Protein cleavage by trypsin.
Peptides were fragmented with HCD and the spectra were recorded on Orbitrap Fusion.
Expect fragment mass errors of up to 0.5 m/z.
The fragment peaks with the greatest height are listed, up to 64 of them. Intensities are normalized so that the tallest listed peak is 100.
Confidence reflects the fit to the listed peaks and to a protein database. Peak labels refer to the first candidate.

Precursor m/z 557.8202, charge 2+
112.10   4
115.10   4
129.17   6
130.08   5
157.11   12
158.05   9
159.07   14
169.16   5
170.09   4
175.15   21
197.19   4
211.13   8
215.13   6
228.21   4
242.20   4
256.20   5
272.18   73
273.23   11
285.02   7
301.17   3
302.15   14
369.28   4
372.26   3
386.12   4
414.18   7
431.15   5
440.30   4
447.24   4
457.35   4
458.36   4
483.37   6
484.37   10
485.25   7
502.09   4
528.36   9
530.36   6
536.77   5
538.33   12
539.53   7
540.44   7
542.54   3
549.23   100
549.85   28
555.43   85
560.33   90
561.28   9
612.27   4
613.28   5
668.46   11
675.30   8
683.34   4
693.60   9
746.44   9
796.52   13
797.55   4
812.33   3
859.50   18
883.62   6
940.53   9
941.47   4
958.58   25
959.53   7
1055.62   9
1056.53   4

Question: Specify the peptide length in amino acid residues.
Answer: The peptide has 10 residues.

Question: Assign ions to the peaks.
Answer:
* 129.17 = a1
* 157.11 = y1-H2O
* 175.15 = y1
* 215.13 = y2-NH3
* 228.21 = a2
* 256.20 = b2
* 301.17 = y3-H2O
* 302.15 = y3-NH3
* 369.28 = b3
* 440.30 = b4
* 447.24 = y4
* 538.33 = b5-NH3
* 549.23 = precursor-H2O²⁺
* 555.43 = b5
* 560.33 = y5
* 561.28 = y5 iso1
* 668.46 = b6
* 675.30 = y6
* 746.44 = y7
* 796.52 = b7
* 797.55 = b7 iso1
* 859.50 = y8
* 883.62 = b8
* 940.53 = b9
* 958.58 = y9
* 959.53 = y9 iso1

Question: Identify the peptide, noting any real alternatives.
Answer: RVLADIQSGR (confident, 99%)

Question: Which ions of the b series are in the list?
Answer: b2, b3, b4, b5, b6, b7, b8 and b9.

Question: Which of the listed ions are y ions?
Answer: y1, y4, y5, y6, y7, y8 and y9.